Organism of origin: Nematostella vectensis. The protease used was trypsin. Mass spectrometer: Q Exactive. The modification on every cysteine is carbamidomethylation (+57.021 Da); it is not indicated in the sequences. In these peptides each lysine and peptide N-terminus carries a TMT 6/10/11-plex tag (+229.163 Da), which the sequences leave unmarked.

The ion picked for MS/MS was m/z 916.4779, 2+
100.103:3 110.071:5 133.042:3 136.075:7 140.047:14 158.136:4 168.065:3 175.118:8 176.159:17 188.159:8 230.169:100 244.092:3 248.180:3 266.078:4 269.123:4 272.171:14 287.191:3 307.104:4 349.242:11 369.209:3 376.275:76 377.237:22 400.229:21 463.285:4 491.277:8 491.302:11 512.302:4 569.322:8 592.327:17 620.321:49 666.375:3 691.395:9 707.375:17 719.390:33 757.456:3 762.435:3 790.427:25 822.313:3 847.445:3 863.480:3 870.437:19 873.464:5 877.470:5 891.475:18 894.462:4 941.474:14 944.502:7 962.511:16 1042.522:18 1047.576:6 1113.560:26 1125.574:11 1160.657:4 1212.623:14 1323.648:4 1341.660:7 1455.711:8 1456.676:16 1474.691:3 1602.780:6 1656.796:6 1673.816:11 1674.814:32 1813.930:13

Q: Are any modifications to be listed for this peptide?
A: None to report.

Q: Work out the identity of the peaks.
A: 136.075 -> imm Y, 230.169 -> cleaved tag, 244.092 -> int NE, 349.242 -> a1+, 376.275 -> y1+, 377.237 -> b1+, 463.285 -> a2+, 491.277 -> b2+, 491.302 -> y2+, 592.327 -> a3+, 620.321 -> b3+, 691.395 -> a4+, 707.375 -> y4+, 719.390 -> b4+, 762.435 -> a5+, 790.427 -> b5+, 863.480 -> a6+, 870.437 -> y5+, 873.464 -> b6-H2O+, 891.475 -> b6+, 941.474 -> y6+, 944.502 -> b7-H2O+, 962.511 -> b7+, 1042.522 -> y7+, 1113.560 -> y8+, 1125.574 -> b8+, 1323.648 -> b10-H2O+, 1455.711 -> y11+, 1456.676 -> b11+

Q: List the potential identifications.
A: FNEVATAYSEDK 99%

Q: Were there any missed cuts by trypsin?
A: No missed cleavages.

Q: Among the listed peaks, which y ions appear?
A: y1, y2, y4, y5, y6, y7, y8 and y11.

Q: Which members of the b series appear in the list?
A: b1, b2, b3, b4, b5, b6, b7, b8 and b11.